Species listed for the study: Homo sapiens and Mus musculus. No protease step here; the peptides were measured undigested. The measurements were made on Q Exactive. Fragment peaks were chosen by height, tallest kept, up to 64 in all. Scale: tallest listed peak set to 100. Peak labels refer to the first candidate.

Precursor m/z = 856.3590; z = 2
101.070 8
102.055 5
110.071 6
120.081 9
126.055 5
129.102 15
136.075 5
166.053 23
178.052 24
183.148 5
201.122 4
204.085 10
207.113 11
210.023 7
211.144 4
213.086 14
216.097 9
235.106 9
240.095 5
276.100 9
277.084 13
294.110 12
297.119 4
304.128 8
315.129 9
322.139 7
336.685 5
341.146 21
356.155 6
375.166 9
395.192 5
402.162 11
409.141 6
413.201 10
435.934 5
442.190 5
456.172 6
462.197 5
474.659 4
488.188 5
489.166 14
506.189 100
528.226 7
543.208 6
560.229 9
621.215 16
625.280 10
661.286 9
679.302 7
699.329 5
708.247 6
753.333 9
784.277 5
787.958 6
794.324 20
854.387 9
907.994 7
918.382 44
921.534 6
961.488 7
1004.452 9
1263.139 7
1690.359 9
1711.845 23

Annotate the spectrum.
mz,ion
506.189,y4
918.382,y8
166.053,y1
341.146,internal PDQ
794.324,b8
621.215,y5
489.166,y4-NH3
213.086,internal DP
277.084,y2-NH3
294.110,y2
207.113,a2
402.162,internal SQAD
413.201,internal DPLS
625.280,internal PLSDPD
375.166,b4-H2O
315.129,internal QAD
854.387,y8-CH4SO
235.106,b2
120.081,imm(F)
216.097,internal SQ
276.100,y2-H2O
661.286,b7-H2O
101.070,imm(Q)
304.128,b3-H2O
679.302,b7
322.139,b3
456.172,internal DPDQ
409.141,y3
708.247,y6
183.148,internal PL-CO
442.190,y4-CH4SO
462.197,b5-H2O
102.055,y1-CH4SO
211.144,internal PL
201.122,internal LS

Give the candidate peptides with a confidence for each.
1. SFSASQADPLSDPDQM[Oxidation]: 0.99